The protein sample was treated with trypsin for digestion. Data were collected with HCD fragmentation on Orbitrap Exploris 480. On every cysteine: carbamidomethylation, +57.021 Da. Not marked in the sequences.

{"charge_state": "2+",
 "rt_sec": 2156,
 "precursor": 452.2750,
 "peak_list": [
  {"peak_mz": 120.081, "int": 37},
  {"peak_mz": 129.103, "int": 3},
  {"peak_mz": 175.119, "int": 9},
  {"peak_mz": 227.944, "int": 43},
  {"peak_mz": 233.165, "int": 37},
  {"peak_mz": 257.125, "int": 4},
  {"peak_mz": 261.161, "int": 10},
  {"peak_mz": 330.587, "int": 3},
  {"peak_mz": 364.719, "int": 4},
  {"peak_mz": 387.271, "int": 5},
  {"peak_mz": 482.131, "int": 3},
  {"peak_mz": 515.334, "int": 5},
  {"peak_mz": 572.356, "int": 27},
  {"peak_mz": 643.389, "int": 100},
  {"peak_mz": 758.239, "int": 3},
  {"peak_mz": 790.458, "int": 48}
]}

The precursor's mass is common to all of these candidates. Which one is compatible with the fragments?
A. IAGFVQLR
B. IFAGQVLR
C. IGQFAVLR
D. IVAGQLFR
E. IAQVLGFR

B
Tally of matched b and y ions: 3 for A, 7 for B, 3 for C, 2 for D and 2 for E.

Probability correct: 0.99
Matched peaks: imm. F at 120.081, y1 at 175.119, a2 at 233.165, AGQ internal at 257.125, b2 at 261.161, y3 at 387.271, y4 at 515.334, y5 at 572.356, y6 at 643.389, y7 at 790.458